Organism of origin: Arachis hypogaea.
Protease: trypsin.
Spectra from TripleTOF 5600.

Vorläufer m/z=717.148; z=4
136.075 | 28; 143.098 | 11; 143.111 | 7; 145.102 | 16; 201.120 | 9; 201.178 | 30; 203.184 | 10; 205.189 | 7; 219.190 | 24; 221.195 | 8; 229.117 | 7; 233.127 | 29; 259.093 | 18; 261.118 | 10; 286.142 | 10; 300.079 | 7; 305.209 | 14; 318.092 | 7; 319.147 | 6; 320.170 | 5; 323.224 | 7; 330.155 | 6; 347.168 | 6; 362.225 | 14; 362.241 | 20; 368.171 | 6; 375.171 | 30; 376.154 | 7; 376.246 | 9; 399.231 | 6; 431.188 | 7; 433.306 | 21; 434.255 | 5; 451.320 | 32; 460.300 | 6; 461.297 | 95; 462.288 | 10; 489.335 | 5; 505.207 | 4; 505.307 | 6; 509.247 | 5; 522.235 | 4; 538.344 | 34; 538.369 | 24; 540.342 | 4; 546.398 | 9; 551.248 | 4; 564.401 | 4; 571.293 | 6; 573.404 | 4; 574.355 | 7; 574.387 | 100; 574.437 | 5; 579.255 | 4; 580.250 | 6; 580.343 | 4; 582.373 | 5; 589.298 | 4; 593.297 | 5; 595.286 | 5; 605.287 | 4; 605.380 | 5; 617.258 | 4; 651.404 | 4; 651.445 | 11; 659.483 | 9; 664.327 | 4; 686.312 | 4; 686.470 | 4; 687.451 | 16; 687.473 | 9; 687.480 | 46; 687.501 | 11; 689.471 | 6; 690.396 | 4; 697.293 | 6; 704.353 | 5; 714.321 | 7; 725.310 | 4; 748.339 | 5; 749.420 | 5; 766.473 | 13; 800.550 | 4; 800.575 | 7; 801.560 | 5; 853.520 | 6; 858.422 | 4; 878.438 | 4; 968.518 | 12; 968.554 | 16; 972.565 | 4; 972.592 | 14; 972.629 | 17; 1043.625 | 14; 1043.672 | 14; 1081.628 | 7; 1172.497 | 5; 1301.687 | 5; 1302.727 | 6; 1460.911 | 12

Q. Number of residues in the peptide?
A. 21 residues.

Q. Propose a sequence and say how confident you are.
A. [+304.2054]-GVIILGDAPYNFGYLN[+0.9840]SDISK[+304.2054] [0.95]

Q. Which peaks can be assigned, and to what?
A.
- b3, 574.387
- b2, 461.297
- y2, 538.344
- y1, 451.320
- immonium Y, 136.075
- a2, 433.306
- b7, 972.592
- b8, 1043.625
- y4, 766.473
- y6, 968.518
- y3, 651.445
- a3, 546.398
- b4, 687.473
- int. N[+0.9840]SD, 318.092
- y9, 1301.687
- y4-NH3, 749.420
- int. PYNF, 522.235
- int. PYNFG, 579.255
- b5, 800.550

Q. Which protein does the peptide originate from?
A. Peptidase A1 domain-containing protein (Ahy_A09g043452, A0A445BI98), residues 209 to 229.

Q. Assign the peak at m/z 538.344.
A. m/z 538.344 is identified as y2, representing the last 2 residues (SK), charge 1+.

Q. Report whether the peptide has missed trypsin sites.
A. None were missed.